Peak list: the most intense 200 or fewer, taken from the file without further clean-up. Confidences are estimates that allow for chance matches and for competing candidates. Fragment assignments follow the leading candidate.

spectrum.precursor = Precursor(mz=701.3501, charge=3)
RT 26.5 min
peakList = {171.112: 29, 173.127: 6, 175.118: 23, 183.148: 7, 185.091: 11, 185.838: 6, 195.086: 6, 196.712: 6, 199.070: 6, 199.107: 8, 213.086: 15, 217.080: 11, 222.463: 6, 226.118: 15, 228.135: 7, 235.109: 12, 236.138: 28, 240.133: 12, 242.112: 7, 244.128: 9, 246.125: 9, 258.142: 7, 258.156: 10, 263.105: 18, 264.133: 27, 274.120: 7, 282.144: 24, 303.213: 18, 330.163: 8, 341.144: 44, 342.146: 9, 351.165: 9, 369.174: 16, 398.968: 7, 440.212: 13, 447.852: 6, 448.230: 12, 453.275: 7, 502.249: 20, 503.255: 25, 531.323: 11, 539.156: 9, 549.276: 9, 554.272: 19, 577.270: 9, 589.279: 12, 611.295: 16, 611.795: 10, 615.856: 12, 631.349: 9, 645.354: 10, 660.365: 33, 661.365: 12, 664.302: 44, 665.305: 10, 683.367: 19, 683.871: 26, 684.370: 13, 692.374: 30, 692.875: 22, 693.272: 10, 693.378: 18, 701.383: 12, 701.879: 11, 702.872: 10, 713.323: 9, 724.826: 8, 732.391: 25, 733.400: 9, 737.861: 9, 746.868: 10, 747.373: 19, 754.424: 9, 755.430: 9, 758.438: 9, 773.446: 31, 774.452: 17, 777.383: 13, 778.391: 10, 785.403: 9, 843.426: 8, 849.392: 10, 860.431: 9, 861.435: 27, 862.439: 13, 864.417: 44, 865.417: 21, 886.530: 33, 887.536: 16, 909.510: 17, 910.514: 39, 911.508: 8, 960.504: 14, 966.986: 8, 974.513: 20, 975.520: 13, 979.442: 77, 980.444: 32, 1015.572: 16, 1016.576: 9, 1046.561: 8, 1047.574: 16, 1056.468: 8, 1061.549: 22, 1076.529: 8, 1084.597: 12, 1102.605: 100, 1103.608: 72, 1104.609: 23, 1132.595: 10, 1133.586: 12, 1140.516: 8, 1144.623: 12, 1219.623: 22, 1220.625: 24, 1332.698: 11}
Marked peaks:
  503.255 y5+
  631.349 y6+ +K
  732.391 y7+ +T
  861.435 y8+ +E
  960.504 y9+ +V
  1061.549 y10+ +T
  1132.595 y11+ +A
  1219.623 y12+ +S
  1332.698 y13+ +I
  746.868 y14++ +C[Carbamidomethyl]
  860.431 y16++ +QV
  171.112 b2+ +VA
  843.426 y8-H2O+
  737.861 y14-H2O++
  733.400 y7+ M+1
  862.439 y8+ M+1
  1220.625 y12+ M+1
First choice: VAPDQVC[Carbamidomethyl]ISATVETKGNNAK, very likely
PTMs: carbamidomethylation on C7
Molecular formula: C87H148N26O32S
Monoisotopic mass: 2101.0474 Da
Explained intensity: 14%
Backbone bonds with an ion: 12 of 19
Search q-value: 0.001
From protein: DUF541 domain-containing protein (Fjoh_4501, A5FBC4)
Position in protein: 37-56
Protein's organism: Flavobacterium johnsoniae
Measured neutral mass: 2101.028 Da
Order taken from the database: V1-A2, P3-D4, Q5-V6, G16-K20

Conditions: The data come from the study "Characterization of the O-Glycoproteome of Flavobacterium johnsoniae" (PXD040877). Sample from Flavobacterium johnsoniae UW101. Sample conditions: strain: UW101; material: soluble fraction; extract: SDS-PAGE gel bands, trypsin digest. Digest: trypsin. Which instrument? Orbitrap Fusion Lumos.